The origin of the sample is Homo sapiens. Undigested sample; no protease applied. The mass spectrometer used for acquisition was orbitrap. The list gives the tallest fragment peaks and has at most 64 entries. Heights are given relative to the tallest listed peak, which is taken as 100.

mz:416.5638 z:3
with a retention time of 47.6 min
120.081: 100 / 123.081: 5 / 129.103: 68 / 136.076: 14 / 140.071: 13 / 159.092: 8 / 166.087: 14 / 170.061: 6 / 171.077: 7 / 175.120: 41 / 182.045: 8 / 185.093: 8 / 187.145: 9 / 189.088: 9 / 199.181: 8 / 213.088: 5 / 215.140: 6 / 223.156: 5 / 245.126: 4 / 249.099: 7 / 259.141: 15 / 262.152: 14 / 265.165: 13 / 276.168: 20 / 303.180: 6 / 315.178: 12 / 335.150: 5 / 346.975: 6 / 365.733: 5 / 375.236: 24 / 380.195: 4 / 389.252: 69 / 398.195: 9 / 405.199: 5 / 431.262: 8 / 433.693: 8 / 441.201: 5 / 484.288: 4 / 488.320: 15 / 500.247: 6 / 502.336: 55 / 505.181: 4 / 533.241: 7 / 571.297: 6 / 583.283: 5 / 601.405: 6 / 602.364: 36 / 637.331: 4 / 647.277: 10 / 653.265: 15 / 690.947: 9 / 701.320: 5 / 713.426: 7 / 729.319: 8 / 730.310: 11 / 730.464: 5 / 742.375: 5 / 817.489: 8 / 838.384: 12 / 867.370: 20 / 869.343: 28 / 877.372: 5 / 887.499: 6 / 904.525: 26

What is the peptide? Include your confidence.
DM(ox)KAANVLITR
Estimated probability: 99%
Also possible: n/a

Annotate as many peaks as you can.
175.120 -> y1 | 259.141 -> y2-NH3 | 276.168 -> y2 | 389.252 -> y3 | 502.336 -> y4 | 533.241 -> b5 | 583.283 -> b6-CH4SO | 601.405 -> y5 | 647.277 -> b6 | 729.319 -> b7-NH3